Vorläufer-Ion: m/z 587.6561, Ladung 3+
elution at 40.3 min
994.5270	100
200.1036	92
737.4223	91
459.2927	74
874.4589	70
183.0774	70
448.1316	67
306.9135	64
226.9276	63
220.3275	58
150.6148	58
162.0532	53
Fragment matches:
ion	m/z
b2-NH3	183.0774
b2	200.1036
y6	737.4223
y8	994.5270
Suggested sequence: AQKPTIQEQFSDLKK (tentative, 60%)
Precursor neutral mass: 1759.946 Da

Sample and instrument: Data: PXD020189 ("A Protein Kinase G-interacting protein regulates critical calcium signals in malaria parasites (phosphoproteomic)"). This one is from Plasmodium berghei ANKA. Sample conditions: strain: ANKA. The proteins underwent trypsin digestion. Measurements were performed with Orbitrap Fusion Lumos as the instrument.